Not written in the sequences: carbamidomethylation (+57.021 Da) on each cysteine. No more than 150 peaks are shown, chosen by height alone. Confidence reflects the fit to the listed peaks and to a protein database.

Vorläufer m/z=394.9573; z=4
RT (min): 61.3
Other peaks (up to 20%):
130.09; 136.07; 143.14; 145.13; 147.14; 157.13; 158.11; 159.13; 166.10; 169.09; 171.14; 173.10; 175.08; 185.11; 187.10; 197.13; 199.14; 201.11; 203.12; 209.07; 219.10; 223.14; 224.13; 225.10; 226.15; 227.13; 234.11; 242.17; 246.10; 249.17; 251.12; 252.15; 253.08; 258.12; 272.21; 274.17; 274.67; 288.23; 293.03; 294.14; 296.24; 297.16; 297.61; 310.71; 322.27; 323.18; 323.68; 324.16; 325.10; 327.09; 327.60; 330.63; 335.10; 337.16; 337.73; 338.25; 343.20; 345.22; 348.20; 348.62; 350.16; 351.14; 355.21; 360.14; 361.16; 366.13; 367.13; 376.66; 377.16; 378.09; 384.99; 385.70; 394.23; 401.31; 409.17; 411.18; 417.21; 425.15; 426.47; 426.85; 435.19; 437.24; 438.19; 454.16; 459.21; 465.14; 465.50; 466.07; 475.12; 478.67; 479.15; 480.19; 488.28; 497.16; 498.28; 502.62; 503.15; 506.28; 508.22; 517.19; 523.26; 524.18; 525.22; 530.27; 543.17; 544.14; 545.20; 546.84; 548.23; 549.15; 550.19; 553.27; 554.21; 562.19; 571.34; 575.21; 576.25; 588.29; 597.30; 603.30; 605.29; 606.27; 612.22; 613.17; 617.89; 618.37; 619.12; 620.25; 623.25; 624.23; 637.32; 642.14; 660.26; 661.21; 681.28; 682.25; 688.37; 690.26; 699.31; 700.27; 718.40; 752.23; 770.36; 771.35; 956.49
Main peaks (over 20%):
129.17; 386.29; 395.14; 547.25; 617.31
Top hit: ALDHAISVASDHNVK
Confidence: confident
PTMs: none
Molecular formula: C67H109N21O23
Calculated mass: 1575.8005 Da
Protein match: PAX3- and PAX7-binding protein 1 (Paxbp1, P58501)
Residues: 896-910
Taxon: Mus musculus
Measured neutral mass: 1575.800 Da
Order taken from the database: A1-L2, D3-H4, D11-H12
Fragment annotation:
129.17 → y1-H2O
157.13 → a2
770.36 → y7
385.70 → y7(2+)
699.31 → y6
437.24 → b4
185.11 → b2
508.22 → b5
700.27 → y6 iso1
147.14 → y1
771.35 → y7 iso1
612.22 → y5
360.14 → y3
219.10 → b4(2+)
409.17 → a4
438.19 → b4 iso1
435.19 → y8(2+)
681.28 → y6-H2O
956.49 → y9
246.10 → y2
343.20 → y3-NH3
603.30 → b6-H2O

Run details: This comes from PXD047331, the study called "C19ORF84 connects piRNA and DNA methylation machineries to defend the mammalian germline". Biological source: Mus musculus. Proteolysis was carried out with trypsin. Mass spectrometer Orbitrap Fusion Lumos, fragmentation HCD. Fragments were measured at unit resolution, so match them within 0.5 m/z.